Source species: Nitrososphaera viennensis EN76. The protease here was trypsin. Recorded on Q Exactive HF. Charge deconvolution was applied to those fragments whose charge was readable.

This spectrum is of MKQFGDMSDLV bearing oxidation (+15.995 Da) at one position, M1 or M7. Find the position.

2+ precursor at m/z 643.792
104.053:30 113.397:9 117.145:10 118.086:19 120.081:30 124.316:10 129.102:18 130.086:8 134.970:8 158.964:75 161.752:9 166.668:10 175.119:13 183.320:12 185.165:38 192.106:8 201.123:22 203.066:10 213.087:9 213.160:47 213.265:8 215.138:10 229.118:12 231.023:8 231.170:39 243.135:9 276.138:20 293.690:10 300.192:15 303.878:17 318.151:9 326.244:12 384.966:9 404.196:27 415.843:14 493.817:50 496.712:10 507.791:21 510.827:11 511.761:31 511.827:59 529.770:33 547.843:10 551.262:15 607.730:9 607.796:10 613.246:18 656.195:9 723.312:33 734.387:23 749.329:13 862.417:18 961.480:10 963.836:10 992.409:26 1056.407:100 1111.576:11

Putting the modification on M1 matches b2 at 276.138, b3 at 404.196 and b6 at 723.312; putting it on M7 does not. The position is M1, as in M[Oxidation]KQFGDMSDLV.

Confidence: very strong, 99%
Ions assigned:
y1	118.086
y2	231.170
b2	276.138
b3	404.196
b4	551.262
b6	723.312
b9	1056.407
y2-H2O	213.160
b9-CH4SO	992.409
M immonium	104.053
F immonium	120.081